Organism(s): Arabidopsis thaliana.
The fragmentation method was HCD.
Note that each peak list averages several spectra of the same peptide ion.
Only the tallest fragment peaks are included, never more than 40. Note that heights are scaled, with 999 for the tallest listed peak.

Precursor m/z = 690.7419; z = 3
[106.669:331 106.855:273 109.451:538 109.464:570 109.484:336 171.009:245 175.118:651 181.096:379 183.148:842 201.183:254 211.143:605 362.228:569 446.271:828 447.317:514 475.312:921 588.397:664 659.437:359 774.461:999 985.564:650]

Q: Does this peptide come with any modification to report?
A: Yes. Present: an iTRAQ 8-plex tag on the N-terminus.

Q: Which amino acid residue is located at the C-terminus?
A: Residue: arginine (R).

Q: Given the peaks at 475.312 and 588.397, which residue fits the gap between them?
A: Taking the difference yields 113.085, in agreement with leucine or isoleucine (L/I), residue mass 113.084.

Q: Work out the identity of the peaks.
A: 175.118 -> y1, 183.148 -> int(LP-28), 211.143 -> int(LP), 362.228 -> b1, 446.271 -> y4, 447.317 -> a2, 475.312 -> b2, 588.397 -> b3, 659.437 -> b4, 774.461 -> b5, 985.564 -> y9

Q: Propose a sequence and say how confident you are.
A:
* (itraq8)-GLLADPTLPLLTDSALR (99%)

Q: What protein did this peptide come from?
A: Chloroplastic import inner membrane translocase subunit HP30-2 (HP30-2, Q9FLT9), residues 213 to 229.

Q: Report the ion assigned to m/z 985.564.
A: m/z 985.564 = y9; the last 9 residues (PLLTDSALR), charge 1+.